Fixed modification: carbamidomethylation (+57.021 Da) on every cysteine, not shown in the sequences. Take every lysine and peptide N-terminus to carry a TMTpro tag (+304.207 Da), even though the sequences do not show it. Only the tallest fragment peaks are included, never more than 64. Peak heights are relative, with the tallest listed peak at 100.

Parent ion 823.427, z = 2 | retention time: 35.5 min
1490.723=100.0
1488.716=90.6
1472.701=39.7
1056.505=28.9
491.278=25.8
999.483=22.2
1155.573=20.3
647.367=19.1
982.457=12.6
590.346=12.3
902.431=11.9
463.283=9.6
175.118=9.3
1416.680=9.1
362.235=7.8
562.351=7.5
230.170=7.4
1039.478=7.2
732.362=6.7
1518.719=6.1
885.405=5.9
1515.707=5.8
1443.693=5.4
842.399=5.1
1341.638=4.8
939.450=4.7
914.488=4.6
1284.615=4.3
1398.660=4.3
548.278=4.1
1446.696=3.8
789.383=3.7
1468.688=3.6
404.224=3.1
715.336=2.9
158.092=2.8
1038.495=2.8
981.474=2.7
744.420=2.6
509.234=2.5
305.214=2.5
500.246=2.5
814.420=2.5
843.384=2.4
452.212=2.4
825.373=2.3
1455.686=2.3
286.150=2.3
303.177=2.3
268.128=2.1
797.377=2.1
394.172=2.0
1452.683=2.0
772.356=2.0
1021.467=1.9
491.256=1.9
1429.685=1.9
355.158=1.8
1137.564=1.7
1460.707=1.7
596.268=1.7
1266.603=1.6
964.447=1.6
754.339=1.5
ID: GEVGPP(+15.99)GPSGSTGAR
Match confidence: probable, 90%
Next best: none
Modified residues: oxidation on P6; Formula: C62[13C]7H113N19[15N]2O25; Matched intensity: 46%; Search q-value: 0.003; Precursor neutral mass: 1644.839 Da; Order taken from the database: P8-S9, G13-A14
Labelled peaks:
- 158.092: y1-17
- 175.118: y1
- 268.128: int(GPP(+15.99))
- 286.150: y3-17
- 303.177: y3
- 305.214: whole tag
- 355.158: int(P(+15.99)GPS)
- 362.235: b1
- 404.224: y4
- 452.212: int(PP(+15.99)GPS)
- 463.283: a2
- 491.256: y5
- 491.278: b2
- 500.246: y11^2+
- 509.234: int(PP(+15.99)GPSG)
- 548.278: y6
- 562.351: a3
- 590.346: b3
- 647.367: b4
- 715.336: y8-17
- 732.362: y8
- 744.420: b5
- 772.356: y9-17
- 789.383: y9
- 814.420: prec-18^2+
- 885.405: y10-17
- 902.431: y10
- 914.488: b7
- 981.474: y11-18
- 982.457: y11-17
- 999.483: y11
- 1038.495: y12-18
- 1039.478: y12-17
- 1056.505: y12
- 1155.573: y13
- 1266.603: y14-18
- 1284.615: y14

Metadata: The sample was sourced from Mus musculus. Sample conditions: material: chondrocytes; extract: total protein (unenriched); fraction: 03. The proteins had been digested by trypsin. The spectra were recorded on Orbitrap Fusion Lumos.